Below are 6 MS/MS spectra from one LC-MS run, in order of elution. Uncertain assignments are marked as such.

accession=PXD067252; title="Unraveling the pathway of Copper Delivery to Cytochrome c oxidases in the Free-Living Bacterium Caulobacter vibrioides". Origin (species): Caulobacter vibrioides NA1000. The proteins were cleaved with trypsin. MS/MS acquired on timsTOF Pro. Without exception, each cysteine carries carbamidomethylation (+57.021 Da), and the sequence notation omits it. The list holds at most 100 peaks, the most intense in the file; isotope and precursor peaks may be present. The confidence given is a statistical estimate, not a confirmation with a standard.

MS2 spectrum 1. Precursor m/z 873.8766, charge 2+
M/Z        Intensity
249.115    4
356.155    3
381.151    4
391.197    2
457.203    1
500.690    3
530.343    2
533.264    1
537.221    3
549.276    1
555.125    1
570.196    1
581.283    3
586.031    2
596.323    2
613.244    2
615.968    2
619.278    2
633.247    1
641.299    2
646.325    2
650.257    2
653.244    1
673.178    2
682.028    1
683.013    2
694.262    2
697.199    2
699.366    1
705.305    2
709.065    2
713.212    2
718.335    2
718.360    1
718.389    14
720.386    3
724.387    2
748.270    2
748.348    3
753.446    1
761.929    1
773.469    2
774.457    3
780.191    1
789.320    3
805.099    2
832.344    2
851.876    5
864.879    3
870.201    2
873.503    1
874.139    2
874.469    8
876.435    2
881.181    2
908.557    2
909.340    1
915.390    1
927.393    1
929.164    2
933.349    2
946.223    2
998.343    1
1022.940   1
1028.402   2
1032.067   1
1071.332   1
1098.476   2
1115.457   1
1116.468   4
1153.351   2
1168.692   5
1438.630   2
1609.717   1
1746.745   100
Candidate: HN[+0.9840]GHDAAQGQVSSTEAH
Probability: 35%
Fragment annotation: {"356.155": "y3", "457.203": "y4", "633.247": "b6", "832.344": "b8", "1116.468": "b11", "500.690": "b10-NH3 2+", "1098.476": "b11-H2O", "864.879": "p-H2O 2+", "1746.745": "p"}

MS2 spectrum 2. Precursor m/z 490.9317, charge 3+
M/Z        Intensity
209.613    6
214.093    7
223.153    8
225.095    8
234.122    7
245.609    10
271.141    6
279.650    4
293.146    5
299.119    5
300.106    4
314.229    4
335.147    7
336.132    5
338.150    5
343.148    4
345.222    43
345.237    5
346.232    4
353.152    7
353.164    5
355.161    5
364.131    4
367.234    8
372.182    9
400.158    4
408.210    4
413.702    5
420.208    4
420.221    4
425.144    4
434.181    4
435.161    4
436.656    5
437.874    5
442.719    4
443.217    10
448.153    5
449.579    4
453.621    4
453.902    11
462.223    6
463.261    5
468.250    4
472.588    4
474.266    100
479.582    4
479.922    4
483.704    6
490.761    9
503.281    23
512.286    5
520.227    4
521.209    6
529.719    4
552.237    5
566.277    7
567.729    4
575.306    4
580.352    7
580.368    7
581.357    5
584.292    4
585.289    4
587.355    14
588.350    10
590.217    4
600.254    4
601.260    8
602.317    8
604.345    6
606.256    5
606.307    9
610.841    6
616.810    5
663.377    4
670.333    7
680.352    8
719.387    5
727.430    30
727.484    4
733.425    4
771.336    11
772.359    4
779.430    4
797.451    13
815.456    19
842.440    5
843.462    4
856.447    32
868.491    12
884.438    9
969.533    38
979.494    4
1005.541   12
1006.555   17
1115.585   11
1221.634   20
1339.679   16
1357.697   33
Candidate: not identified

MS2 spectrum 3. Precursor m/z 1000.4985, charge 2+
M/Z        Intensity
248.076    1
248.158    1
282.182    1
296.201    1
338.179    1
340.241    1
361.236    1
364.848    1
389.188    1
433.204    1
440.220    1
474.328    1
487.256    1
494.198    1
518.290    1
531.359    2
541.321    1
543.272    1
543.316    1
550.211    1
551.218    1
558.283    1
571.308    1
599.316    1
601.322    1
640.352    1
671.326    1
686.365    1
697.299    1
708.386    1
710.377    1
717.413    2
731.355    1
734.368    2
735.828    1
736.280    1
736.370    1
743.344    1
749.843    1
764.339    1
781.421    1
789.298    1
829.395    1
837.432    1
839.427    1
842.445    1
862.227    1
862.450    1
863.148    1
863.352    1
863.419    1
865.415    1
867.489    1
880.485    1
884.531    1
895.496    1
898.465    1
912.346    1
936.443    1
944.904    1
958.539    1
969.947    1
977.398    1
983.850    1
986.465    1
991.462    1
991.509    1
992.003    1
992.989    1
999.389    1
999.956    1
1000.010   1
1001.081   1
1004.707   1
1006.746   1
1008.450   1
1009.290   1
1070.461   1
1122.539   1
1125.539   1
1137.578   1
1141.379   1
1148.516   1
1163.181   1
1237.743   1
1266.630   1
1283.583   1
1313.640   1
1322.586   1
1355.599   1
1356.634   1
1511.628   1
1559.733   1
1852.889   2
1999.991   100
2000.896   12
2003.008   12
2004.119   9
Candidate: KLAEEYEQQYADGLITK via the M+1 peak
Probability: 45%
Could also be: KLAEEYEQ[+0.9840]QYADGLITK - 20%; KLAEEYEQQ[+0.9840]YADGLITK - 20%
Fragment annotation (top candidate): {"248.158": "y2", "474.328": "y4", "531.359": "y5", "717.413": "y7", "880.485": "y8", "571.308": "b5", "734.368": "b6", "863.419": "b7", "991.462": "b8", "1852.889": "b16", "862.450": "y8-H2O", "296.201": "b3-NH3", "543.316": "a5", "991.509": "p-NH3 2+", "1000.010": "p 2+", "992.003": "p-NH3 2+ M+1"}

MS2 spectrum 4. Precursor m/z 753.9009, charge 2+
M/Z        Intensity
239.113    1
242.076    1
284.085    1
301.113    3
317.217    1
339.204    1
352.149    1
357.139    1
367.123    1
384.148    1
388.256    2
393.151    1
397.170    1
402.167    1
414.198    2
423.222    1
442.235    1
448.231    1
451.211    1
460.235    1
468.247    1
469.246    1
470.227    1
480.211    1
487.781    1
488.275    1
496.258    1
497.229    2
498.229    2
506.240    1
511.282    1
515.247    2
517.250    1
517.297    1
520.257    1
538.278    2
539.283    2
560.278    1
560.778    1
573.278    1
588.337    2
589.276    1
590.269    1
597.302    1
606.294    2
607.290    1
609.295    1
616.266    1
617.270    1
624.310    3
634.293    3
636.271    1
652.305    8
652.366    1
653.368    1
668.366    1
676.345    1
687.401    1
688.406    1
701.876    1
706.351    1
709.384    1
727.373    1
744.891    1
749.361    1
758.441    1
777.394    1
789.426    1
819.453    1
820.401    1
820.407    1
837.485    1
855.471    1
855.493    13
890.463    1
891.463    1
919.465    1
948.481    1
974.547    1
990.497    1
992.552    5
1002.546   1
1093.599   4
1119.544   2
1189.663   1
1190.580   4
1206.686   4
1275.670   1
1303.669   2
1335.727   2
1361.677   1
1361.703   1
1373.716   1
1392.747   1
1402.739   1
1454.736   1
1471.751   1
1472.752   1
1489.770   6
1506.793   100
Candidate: NGELTHPAVAEALGK
Probability: 99%
Mods: none; Intensity explained: 83%; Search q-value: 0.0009
Fragment annotation: {"317.217": "y3", "388.256": "y4", "517.297": "y5", "588.337": "y6", "687.401": "y7", "758.441": "y8", "855.493": "y9", "992.552": "y10", "1093.599": "y11", "1206.686": "y12", "1335.727": "y13", "668.366": "y13 2+", "1392.747": "y14", "301.113": "b3", "414.198": "b4", "515.247": "b5", "652.305": "b6", "749.361": "b7", "820.401": "b8", "919.465": "b9", "460.235": "b9 2+", "990.497": "b10", "1119.544": "b11", "560.278": "b11 2+", "1190.580": "b12", "1303.669": "b13", "837.485": "y9-H2O", "974.547": "y10-H2O", "1189.663": "y12-NH3", "284.085": "b3-NH3", "397.170": "b4-NH3", "634.293": "b6-H2O", "624.310": "a6", "891.463": "a9", "1275.670": "a13", "744.891": "p-H2O 2+", "1506.793": "p", "339.204": "int. PAVA", "468.247": "int. PAVAE", "539.283": "int. PAVAEA", "469.246": "int. PAVAE M+1", "560.778": "b11 2+ M+1", "688.406": "y7 M+1"}

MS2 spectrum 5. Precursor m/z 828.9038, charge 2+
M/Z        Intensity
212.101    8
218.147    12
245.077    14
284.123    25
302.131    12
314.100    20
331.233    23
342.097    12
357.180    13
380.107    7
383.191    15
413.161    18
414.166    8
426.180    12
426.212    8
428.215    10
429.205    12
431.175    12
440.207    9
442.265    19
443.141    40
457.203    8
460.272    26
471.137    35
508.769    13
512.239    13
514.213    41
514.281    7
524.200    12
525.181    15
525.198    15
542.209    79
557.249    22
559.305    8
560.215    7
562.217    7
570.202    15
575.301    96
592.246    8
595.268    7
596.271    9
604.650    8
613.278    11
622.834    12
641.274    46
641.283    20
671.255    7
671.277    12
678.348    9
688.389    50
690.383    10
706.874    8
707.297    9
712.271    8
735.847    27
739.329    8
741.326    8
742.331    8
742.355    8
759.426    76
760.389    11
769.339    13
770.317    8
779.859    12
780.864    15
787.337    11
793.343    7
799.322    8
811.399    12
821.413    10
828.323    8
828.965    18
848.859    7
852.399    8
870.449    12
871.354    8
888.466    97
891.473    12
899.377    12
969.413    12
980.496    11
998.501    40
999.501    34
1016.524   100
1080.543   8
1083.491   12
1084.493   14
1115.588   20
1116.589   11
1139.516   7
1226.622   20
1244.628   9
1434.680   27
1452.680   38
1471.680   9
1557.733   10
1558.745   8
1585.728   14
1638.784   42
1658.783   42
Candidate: VSDEE[-18.0106]VQEALDELAK
Probability: 50%
Could also be: VSDE[-18.0106]EVQEALDELAK - 30%; VSD[-18.0106]EEVQEALDELAK - 5%
The peaks do not settle the modification site.
Fragment annotation (top candidate): {"218.147": "y2", "331.233": "y3", "460.272": "y4", "575.301": "y5", "688.389": "y6", "759.426": "y7", "888.466": "y8", "1016.524": "y9", "508.769": "y9 2+", "1115.588": "y10", "1226.622": "y11", "678.348": "y12 2+", "735.847": "y13 2+", "1557.733": "y14", "302.131": "b3", "431.175": "b4", "542.209": "b5", "641.274": "b6", "769.339": "b7", "969.413": "b9", "442.265": "y4-H2O", "870.449": "y8-H2O", "998.501": "y9-H2O", "1452.680": "y13-H2O", "284.123": "b3-H2O", "413.161": "b4-H2O", "524.200": "b5-H2O", "514.213": "a5", "613.278": "a6", "245.077": "int. DE", "428.215": "int. VQEA", "443.141": "int. SDEE[-18.0106]", "414.166": "b4-H2O M+1", "999.501": "y9-H2O M+1", "1116.589": "y10 M+1", "1558.745": "y14 M+1"}

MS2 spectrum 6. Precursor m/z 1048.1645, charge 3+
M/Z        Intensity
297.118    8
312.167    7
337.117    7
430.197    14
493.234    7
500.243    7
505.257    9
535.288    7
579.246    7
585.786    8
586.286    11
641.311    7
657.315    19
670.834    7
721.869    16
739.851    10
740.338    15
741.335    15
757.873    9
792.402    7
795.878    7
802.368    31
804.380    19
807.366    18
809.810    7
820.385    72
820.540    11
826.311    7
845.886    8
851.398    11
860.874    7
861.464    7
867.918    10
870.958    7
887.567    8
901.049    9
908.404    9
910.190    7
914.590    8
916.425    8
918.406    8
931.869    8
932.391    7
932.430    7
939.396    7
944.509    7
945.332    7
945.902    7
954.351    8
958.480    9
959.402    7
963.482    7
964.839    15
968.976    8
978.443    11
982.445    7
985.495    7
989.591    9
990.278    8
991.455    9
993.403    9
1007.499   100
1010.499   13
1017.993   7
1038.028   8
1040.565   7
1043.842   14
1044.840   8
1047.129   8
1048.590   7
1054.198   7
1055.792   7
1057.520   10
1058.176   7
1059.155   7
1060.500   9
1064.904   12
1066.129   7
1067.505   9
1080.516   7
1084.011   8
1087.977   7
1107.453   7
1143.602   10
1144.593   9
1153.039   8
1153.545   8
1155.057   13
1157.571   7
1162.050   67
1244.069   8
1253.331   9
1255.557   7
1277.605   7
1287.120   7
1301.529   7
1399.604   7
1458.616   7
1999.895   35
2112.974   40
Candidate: NLTQEAYPILGGNASPSN[+0.9840]SGYPAVYDVMGR
Probability: 85%
Mods: deamidation on N18; Intensity explained: 40%; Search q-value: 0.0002
Fragment annotation: {"740.338": "y6", "1007.499": "y9", "585.786": "y10 2+", "807.366": "y15 2+", "1999.895": "y20", "2112.974": "y21", "1162.050": "y23 2+", "586.286": "b5", "657.315": "b6", "820.385": "b7", "1143.602": "b10", "991.455": "y20-H2O 2+", "1153.039": "y23-H2O 2+", "802.368": "b7-H2O", "430.197": "int. TQEA", "1153.545": "y23-H2O 2+ M+1"}